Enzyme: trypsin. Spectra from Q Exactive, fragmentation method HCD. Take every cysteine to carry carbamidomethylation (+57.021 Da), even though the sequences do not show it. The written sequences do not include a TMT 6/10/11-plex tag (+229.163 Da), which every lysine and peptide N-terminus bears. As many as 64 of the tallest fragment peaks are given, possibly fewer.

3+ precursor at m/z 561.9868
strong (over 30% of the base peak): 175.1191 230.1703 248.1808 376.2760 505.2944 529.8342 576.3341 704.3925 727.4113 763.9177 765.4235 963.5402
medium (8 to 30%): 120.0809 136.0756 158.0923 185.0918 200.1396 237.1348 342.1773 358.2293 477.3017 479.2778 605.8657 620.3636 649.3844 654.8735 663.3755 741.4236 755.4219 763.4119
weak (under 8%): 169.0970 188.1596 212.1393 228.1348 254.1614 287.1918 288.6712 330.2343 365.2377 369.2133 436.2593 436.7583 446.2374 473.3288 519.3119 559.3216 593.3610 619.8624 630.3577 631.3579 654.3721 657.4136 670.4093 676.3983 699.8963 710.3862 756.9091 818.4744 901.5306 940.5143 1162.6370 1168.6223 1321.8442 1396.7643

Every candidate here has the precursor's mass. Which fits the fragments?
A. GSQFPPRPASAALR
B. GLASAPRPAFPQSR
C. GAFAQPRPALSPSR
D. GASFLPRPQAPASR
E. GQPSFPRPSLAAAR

GAFAQPRPALSPSR, candidate C.

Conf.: 0.99
Annotated peaks: imm(F) at 120.0809, y1-NH3 at 158.0923, internal-PA at 169.0970, y1 at 175.1191, internal-SP at 185.0918, whole tag at 230.1703, internal-PR at 254.1614, b1 at 287.1918, a2 at 330.2343, y3-NH3 at 342.1773, b2 at 358.2293, internal-PALS at 369.2133, y4 at 446.2374, a3 at 477.3017, b7++ at 479.2778, b3 at 505.2944, y5 at 559.3216, b4 at 576.3341, b10++ at 619.8624, y6 at 630.3577, b11-H2O++ at 654.3721, b11-NH3++ at 654.8735, b11++ at 663.3755, a5 at 676.3983, b5 at 704.3925, y7-NH3 at 710.3862, y7 at 727.4113, b13++ at 755.4219, b7-NH3 at 940.5143, y9-NH3 at 963.5402, y11-NH3 at 1162.6370